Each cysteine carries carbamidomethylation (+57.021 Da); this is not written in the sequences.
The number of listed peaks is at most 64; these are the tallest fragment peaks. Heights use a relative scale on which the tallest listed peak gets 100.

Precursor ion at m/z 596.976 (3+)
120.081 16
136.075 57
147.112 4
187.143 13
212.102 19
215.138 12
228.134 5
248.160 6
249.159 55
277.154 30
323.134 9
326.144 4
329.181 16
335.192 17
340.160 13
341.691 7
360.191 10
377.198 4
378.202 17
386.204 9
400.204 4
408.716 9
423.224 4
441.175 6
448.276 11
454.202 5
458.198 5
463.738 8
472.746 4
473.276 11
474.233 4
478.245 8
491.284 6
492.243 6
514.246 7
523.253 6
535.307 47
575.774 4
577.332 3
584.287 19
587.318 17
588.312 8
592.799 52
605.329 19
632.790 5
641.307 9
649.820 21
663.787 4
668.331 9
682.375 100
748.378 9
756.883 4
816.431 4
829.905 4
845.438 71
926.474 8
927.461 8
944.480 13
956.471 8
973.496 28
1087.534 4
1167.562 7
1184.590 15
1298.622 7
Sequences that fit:
1) LYTINPNQYFSLSTK | secure, 99%
PTMs: none; Calculated mass: 1787.9094 Da; Backbone bonds with an ion: 13 of 14; Protein's organism: Homo sapiens; Measured neutral mass: 1787.906 Da; Order not shown by the fragments: L1-Y2
Matched peaks: imm F 120.081; imm Y 136.075; y1 147.112; TI-CO internal 187.143; NP internal 212.102; TI internal 215.138; IN internal 228.134; y2 248.160; a2 249.159; b2 277.154; NPN internal 326.144; TIN internal 329.181; y3 335.192; PNQ internal 340.160; y6++ 341.691; b3-H2O 360.191; b3 378.202; y7++ 423.224; y4 448.276; NPNQ internal 454.202; b4-H2O 473.276; y8-H2O++ 478.245; b4 491.284; YTIN internal 492.243; y5 535.307; a5 577.332; y10-NH3++ 584.287; b5-H2O 587.318; y10++ 592.799; b5 605.329; y11-NH3++ 641.307; y11++ 649.820; y6 682.375; y13-NH3++ 748.378; y13++ 756.883; b7 816.431; y14-NH3++ 829.905; y7 845.438; b8-H2O 926.474; b8-NH3 927.461; b8 944.480; y8-NH3 956.471; y8 973.496; y9 1087.534; y10-NH3 1167.562; y10 1184.590

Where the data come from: Sample: Homo sapiens. The proteins had been digested by trypsin. Precursors were fragmented using HCD.